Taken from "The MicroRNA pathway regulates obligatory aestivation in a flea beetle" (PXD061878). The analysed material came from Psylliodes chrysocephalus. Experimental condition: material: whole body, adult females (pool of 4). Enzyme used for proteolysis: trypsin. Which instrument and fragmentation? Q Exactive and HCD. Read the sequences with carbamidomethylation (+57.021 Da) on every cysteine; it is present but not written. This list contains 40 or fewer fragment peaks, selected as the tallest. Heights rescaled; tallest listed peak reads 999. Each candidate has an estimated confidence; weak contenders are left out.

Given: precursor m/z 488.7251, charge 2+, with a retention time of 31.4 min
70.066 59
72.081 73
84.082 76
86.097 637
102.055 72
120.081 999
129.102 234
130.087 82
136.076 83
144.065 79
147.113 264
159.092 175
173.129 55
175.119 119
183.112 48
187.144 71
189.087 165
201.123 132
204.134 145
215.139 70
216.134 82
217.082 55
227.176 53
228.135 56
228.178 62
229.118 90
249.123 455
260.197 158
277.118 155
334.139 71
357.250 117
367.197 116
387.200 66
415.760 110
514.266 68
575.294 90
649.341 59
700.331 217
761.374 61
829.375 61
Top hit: FEADFYGK (confidence 0.99)
PTMs: none; Formula: C47H61N9O14; Monoisotopic mass: 975.4338 Da; Precursor mass error: +1.9 ppm; Bond coverage: 6 of 7; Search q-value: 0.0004; Species: Psylliodes chrysocephalus; Measured neutral mass: 975.436 Da; Stretches of unproven order: A3-D4
Assigned peaks: imm. K-NH3 (84.082), imm. E (102.055), imm. F (120.081), y_1-H2O (129.102), y_1-NH3 (130.087), imm. Y (136.076), y_1 (147.113), y_2 (204.134), a_2 (249.123), b_2 (277.118), int. ADF (334.139), y_3 (367.197), y_4 (514.266), y_6 (700.331), y_7 (829.375)